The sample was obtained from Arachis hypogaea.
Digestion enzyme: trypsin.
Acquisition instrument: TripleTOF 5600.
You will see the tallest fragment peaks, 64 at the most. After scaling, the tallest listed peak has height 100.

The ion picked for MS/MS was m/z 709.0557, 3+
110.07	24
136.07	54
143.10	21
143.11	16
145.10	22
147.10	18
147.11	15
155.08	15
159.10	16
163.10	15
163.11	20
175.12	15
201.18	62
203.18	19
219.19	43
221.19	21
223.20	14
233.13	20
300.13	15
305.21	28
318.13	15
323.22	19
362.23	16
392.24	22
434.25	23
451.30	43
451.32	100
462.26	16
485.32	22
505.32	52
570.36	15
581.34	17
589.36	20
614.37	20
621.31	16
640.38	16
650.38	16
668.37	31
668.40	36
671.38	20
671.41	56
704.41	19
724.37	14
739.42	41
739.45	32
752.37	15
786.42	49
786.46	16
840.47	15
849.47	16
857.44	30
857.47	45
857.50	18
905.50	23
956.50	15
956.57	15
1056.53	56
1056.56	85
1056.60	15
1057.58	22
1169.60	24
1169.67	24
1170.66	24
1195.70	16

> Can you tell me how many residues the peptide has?
14 residues long.

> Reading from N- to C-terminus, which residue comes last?
It is lysine (K).

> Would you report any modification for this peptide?
Yes. To report: an iTRAQ 8-plex tag on the N-terminus and an iTRAQ 8-plex tag on K14.

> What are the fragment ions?
y1 +K(+304.21) = 451.32 | y2 +Y = 614.37 | y3 +G = 671.41 | y4 +D = 786.42 | y5 +A = 857.47 | b1 +(+304.21)-S = 392.24 | b2 +L = 505.32 | b3 +Y = 668.40 | b4 +A = 739.42 | b5 +T = 840.47 | b7 +TD = 1056.56 | b3-H2O = 650.38 | TTD internal = 318.13 | Imm-Y = 136.07

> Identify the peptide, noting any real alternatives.
(+304.21)-SLYATTDLVADGYK(+304.21)
Assignment confidence: 99%

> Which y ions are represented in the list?
y1, y2, y3, y4 and y5.

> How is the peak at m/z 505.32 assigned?
m/z 505.32 is identified as b2, representing the first 2 residues (SL), charge 1+.

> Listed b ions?
b1, b2, b3, b4, b5 and b7.

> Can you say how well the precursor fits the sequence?
By calculation the m/z is 709.0594, which means an error of -5.2 ppm.